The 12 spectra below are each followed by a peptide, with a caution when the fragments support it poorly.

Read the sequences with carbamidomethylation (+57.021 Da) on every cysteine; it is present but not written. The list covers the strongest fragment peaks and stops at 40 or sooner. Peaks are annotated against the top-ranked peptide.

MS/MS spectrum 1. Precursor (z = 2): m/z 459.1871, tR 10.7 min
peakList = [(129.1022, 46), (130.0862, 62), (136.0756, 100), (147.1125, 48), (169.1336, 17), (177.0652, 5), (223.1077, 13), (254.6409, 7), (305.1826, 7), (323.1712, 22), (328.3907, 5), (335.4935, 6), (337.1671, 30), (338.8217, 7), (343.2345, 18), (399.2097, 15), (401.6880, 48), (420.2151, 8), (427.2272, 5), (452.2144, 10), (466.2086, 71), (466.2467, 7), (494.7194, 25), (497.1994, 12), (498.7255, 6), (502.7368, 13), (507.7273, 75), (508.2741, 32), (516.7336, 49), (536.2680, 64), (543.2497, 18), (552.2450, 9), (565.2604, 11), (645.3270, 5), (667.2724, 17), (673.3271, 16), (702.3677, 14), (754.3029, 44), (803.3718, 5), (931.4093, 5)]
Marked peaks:
mz,ion
147.1125,y1
305.1826,y3
552.2450,y5
667.2724,y6
754.3029,y7
129.1022,y1-18
130.0862,y1-17
223.1077,a2
136.0756,Imm-Y
Peptide call: YSDCSSAK
Estimated probability: 90%
Modifications: only the fixed ones
Elemental formula: C36H56N10O16S
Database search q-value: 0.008
Organism: Trichoplusia ni

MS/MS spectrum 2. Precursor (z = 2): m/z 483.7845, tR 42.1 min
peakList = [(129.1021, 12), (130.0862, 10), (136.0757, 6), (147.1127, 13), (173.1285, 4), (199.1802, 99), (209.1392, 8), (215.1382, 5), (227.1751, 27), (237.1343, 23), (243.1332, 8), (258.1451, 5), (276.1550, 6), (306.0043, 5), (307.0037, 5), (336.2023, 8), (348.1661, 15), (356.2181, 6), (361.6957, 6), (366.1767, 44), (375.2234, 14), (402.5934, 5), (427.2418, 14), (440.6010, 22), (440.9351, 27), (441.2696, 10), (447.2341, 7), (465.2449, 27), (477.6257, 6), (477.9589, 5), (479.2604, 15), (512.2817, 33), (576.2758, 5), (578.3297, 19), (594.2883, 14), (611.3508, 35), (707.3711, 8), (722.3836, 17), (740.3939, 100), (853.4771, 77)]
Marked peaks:
mz,ion
147.1127,y1
276.1550,y2
375.2234,y3
512.2817,y4
611.3508,y5
740.3939,y6
853.4771,y7
427.2418,y7^2
227.1751,b2
356.2181,b3
129.1021,y1-18
130.0862,y1-17
258.1451,y2-18
722.3836,y6-18
361.6957,y6-18^2
199.1802,a2
209.1392,VH-28 internal
215.1382,LE-28 internal
237.1343,VH internal
243.1332,LE internal
336.2023,VHV internal
348.1661,EVH-18 internal
366.1767,EVH internal
465.2449,EVHV internal
479.2604,LEVH internal
Peptide call: ILEVHVEK
Estimated probability: 98%
Modifications: none
Elemental formula: C44H75N11O13
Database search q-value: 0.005
Organism: Trichoplusia ni

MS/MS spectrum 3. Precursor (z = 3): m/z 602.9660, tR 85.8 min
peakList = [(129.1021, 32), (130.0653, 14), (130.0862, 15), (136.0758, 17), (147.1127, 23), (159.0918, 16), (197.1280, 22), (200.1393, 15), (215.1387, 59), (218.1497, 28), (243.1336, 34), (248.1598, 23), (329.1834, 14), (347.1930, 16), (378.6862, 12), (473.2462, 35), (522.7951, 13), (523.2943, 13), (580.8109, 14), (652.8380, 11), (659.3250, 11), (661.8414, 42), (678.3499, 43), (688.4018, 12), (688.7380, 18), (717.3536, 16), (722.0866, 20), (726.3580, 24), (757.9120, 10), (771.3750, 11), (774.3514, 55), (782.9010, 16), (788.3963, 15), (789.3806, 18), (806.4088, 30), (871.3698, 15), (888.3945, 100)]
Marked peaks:
mz,ion
147.1127,y1
218.1497,y2
347.1930,y3
678.3499,y6
806.4088,y7
473.2462,b4
659.3250,b5
774.3514,b6
888.3945,b7
129.1021,y1-18
130.0862,y1-17
200.1393,y2-18
329.1834,y3-18
788.3963,y7-18
789.3806,y7-17
871.3698,b7-17
215.1387,LE-28 internal
243.1336,LE internal
159.0918,Imm-W
Peptide call: SRTQWDNIQSMLEAK
Estimated probability: 99%
Modifications: none
Elemental formula: C76H123N23O26S
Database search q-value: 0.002
Organism: Trichoplusia ni

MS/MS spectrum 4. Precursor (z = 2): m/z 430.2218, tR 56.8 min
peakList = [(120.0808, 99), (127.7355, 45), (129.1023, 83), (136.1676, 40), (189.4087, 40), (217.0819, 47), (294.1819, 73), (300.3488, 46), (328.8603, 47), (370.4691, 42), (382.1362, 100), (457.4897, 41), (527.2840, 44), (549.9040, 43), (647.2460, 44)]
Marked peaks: -
Peptide call: no confident match

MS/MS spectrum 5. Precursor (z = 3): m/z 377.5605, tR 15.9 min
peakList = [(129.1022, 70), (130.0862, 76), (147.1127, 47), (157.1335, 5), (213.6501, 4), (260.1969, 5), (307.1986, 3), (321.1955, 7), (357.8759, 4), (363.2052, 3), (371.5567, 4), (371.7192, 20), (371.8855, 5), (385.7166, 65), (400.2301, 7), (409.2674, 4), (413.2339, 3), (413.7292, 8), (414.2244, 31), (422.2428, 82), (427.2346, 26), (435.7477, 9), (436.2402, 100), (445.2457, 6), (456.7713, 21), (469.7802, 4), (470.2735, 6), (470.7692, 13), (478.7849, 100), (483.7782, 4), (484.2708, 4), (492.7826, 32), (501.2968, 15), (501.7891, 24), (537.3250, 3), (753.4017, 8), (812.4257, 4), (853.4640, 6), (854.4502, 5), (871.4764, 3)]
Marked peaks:
mz,ion
147.1127,y1
260.1969,y2
213.6501,b3^2
321.1955,b5^2
385.7166,b6^2
871.4764,b7
436.2402,b7^2
492.7826,b8^2
129.1022,y1-18
130.0862,y1-17
409.2674,b3-17
537.3250,b4-17
753.4017,b6-17
853.4640,b7-18
854.4502,b7-17
427.2346,b7-18^2
483.7782,b8-18^2
484.2708,b8-17^2
371.5567,prec-18^3
371.8855,prec-17^3
Peptide call: RLRQSETLK
Estimated probability: 85%
Modifications: none
Elemental formula: C47H87N17O15
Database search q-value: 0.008
Organism: Trichoplusia ni

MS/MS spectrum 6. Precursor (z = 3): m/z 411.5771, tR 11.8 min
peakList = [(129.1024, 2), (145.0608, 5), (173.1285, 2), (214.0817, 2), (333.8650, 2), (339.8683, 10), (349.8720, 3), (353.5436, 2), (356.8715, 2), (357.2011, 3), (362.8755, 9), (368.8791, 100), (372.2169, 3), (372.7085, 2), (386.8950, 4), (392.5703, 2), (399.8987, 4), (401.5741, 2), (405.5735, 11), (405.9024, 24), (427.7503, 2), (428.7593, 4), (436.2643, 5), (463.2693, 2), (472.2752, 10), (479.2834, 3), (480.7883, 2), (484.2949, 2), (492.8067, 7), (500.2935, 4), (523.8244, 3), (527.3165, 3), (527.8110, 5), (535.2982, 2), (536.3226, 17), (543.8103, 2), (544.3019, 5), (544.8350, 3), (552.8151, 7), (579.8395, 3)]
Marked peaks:
mz,ion
544.8350,y9^2
392.5703,y10^3
145.0608,b2
372.7085,b7^2
500.2935,b9^2
543.8103,b10^2
129.1024,y1-18
436.2643,y7-17^2
492.8067,y8-17^2
536.3226,y9-17^2
579.8395,y10-17^2
214.0817,b3-18
535.2982,b10-17^2
405.5735,prec-18^3
405.9024,prec-17^3
Peptide call: GSSISRRVRSK
Estimated probability: 65%

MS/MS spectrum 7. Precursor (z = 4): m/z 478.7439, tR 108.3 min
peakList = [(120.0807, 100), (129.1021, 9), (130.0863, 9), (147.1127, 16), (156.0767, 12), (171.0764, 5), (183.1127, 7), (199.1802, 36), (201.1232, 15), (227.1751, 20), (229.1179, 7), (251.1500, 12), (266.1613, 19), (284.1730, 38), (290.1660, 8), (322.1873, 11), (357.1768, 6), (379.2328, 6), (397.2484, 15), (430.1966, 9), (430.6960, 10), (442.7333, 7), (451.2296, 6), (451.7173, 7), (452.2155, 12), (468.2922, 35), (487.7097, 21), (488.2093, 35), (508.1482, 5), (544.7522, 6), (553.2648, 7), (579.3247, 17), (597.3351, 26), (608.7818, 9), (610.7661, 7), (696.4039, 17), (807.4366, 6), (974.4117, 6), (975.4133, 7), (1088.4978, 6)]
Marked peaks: -
Peptide call: unknown

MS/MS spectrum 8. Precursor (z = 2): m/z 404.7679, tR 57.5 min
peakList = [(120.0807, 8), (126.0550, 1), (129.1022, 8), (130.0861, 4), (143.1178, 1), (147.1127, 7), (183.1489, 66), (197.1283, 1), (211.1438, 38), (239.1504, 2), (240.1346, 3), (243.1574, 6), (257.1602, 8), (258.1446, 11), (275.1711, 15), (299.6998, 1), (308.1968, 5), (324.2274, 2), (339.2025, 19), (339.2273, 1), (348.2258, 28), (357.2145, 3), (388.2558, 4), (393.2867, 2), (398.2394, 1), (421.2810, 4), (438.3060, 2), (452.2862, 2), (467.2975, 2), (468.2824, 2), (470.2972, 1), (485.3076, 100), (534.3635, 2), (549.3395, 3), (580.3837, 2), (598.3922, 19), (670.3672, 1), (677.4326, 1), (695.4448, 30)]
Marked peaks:
mz,ion
147.1127,y1
275.1711,y2
388.2558,y3
485.3076,y4
243.1574,y4^2
598.3922,y5
299.6998,y5^2
695.4448,y6
348.2258,y6^2
211.1438,b2
324.2274,b3
421.2810,b4
534.3635,b5
129.1022,y1-18
130.0861,y1-17
257.1602,y2-18
258.1446,y2-17
467.2975,y4-18
468.2824,y4-17
183.1489,a2
393.2867,a4
308.1968,PLP internal
339.2025,PIQ internal
452.2862,LPIQ internal
549.3395,PLPIQ internal
Peptide call: IPLPIQK
Estimated probability: 90%
Modifications: none
Elemental formula: C39H69N9O9
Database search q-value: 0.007
Organism: Trichoplusia ni

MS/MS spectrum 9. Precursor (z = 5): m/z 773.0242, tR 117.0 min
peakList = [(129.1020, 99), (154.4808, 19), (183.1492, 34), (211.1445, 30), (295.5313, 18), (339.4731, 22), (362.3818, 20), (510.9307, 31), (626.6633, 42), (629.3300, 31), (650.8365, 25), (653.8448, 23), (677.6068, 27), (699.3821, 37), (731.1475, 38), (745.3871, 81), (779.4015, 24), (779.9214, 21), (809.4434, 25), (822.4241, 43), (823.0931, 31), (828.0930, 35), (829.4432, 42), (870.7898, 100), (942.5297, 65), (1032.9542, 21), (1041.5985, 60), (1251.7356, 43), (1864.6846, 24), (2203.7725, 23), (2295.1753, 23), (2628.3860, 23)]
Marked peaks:
mz,ion
629.3300,y5
829.4432,y7
942.5297,y8
1041.5985,y9
1251.7356,y11
510.9307,b14^3
626.6633,b17^3
745.3871,b20^3
828.0930,b22^3
870.7898,b23^3
129.1020,y1-18
183.1492,LP-28 internal
211.1445,LP internal
Peptide call: GSVERRAPPPPRDDLPHQLDTFKPIVITVTSFFK
Estimated probability: 90%
Modifications: none
Elemental formula: C177H278N48O49
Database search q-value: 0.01
Organism: Trichoplusia ni

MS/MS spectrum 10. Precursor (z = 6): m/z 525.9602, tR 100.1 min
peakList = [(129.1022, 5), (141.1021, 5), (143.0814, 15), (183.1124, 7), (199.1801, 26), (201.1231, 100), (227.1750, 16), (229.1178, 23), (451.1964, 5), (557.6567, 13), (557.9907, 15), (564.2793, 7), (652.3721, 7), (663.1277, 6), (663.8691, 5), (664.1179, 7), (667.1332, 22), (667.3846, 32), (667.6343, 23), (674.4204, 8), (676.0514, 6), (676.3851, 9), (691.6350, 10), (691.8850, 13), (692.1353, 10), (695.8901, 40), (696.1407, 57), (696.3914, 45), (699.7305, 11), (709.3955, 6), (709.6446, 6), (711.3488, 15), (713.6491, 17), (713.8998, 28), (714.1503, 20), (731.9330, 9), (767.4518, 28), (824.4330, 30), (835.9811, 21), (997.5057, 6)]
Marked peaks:
mz,ion
674.4204,y12^2
731.9330,y13^2
767.4518,y14^2
835.9811,y15^2
557.6567,y15^3
652.3721,y18^3
676.0514,y19^3
699.7305,y20^3
229.1178,b2
129.1022,y1-18
201.1231,a2
557.9907,y15^3+i
676.3851,y19^3+i
Peptide call: DLAADGERLLAAGNLHADALAHRIRALQAK
Estimated probability: 90%
Modifications: none
Elemental formula: C135H228N46O41
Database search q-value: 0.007
Organism: Trichoplusia ni

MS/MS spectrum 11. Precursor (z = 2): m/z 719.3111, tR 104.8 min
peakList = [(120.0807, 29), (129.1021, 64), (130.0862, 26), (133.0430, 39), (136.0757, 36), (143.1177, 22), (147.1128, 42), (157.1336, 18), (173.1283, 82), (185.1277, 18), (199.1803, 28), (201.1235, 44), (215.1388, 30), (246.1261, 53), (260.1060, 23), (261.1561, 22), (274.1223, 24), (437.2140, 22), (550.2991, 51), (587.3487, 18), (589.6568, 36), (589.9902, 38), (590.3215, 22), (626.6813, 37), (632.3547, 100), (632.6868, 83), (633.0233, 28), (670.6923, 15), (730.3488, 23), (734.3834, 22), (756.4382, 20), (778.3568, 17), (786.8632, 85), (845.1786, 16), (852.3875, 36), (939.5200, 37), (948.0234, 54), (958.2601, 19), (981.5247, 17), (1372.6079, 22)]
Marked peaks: -
Peptide call: no reliable match

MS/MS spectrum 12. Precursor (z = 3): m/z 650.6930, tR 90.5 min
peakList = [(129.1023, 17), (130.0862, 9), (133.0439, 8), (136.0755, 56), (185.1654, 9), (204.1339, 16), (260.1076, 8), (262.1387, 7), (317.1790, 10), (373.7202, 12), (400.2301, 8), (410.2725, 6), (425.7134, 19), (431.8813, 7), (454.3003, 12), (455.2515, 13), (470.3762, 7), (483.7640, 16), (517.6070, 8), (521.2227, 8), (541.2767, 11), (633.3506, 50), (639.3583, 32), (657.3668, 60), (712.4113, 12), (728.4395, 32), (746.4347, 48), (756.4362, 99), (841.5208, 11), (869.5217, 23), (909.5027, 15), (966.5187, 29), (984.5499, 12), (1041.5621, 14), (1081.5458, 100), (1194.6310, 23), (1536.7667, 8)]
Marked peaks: -
Peptide call: unassigned

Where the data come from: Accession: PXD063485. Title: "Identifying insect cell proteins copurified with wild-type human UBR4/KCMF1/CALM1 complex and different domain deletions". The material is from Trichoplusia ni. Sample details: strain: High Five cells; material: purified recombinant human UBR4/KCMF1/CALM1 complex with copurified insect proteins; extract: HisTrap affinity and size-exclusion purification. Digestion protease: trypsin. Fragmentation was carried out by HCD, with Orbitrap Exploris 480 as the instrument.